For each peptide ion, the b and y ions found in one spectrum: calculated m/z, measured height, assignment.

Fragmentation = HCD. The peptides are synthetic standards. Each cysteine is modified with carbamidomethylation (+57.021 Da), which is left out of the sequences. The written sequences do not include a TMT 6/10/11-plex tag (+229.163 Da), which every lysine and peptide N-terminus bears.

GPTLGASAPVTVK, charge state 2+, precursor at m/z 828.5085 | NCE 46
287.192 76 b1+
376.276 100 y1+
384.244 13 b2+
422.279 1 y6++
475.344 37 y2+
485.292 74 b3+
576.392 49 y3+
598.376 50 b4+
655.398 77 b5+
675.460 7 y4+
726.435 59 b6+
772.513 44 y5+
813.467 74 b7+
843.550 7 y6+
884.504 36 b8+
930.582 5 y7+
981.557 5 b9+
1001.619 1 y8+
1058.641 3 y9+
1080.625 4 b10+
1181.673 2 b11+

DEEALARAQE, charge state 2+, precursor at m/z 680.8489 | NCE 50
148.060 6 y1+
344.193 3 y6++
345.197 42 b1+
474.240 30 b2+
503.257 4 y4+
507.775 5 b7++
574.294 4 y5+
603.282 100 b3+
674.319 95 b4+
758.416 11 y7+
787.404 27 b5+
858.441 8 b6+
887.458 14 y8+
1016.501 8 y9+

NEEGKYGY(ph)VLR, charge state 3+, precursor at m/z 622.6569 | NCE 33
175.119 74 y1+
288.203 5 y2+
344.213 12 b1+
473.256 11 b2+
508.792 22 b5++
590.324 100 b6++
602.298 20 b3+
604.326 4 y7++
618.835 27 b7++
632.836 42 y8++
687.323 6 y5+
697.358 10 y9++
740.350 36 b8++
761.879 8 y10++
789.884 52 b9++
846.426 69 b10++
850.386 11 y6+

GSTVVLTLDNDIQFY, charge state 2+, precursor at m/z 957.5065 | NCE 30
182.081 34 y1+
329.150 25 y2+
374.224 3 b2+
457.208 10 y3+
475.271 11 b3+
574.340 51 b4+
673.408 100 b5+
786.492 100 b6+
887.540 63 b7+
1000.624 14 b8+
1115.651 21 b9+
1229.694 6 b10+
1344.721 35 b11+
1457.805 10 b12+
1585.864 4 b13+

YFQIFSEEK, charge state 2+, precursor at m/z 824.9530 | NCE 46
376.276 28 y1+
393.234 100 b1+
505.318 17 y2+
540.302 64 b2+
634.361 6 y3+
668.361 72 b3+
721.393 12 y4+
781.445 12 b4+
868.461 11 y5+
928.513 4 b5+
981.545 2 y6+
1015.545 2 b6+

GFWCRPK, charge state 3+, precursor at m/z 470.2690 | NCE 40
237.168 10 y2++
287.192 23 b1+
376.276 40 y1+
395.234 3 y4++
434.260 56 b2+
468.739 8 b5++
473.328 100 y2+
488.273 4 y5++
561.808 3 y6++
620.339 25 b3+
780.370 10 b4+
789.460 2 y4+
975.540 2 y5+

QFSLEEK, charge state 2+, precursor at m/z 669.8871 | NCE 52
358.229 100 b1+
376.276 24 y1+
505.297 28 b2+
592.329 24 b3+
634.361 4 y3+
705.413 4 b4+
747.445 2 y4+
834.456 4 b5+
981.545 1 y6+

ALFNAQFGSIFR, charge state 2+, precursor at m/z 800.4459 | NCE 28
175.119 54 y1+
301.207 100 b1+
322.187 8 y2+
414.291 65 b2+
435.271 5 y3+
561.360 32 b3+
579.325 12 y5+
675.403 26 b4+
726.393 9 y6+
746.440 19 b5+
854.452 7 y7+
874.498 25 b6+
925.489 7 y8+
1039.532 12 y9+
1165.620 6 b9+
1186.600 14 y10+
1299.684 10 y11+

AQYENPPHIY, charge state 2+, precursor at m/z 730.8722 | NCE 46
182.081 1 y1+
301.207 30 b1+
429.266 87 b2+
432.224 3 y3+
529.277 2 y4+
592.329 61 b3+
626.330 3 y5+
721.372 87 b4+
835.415 100 b5+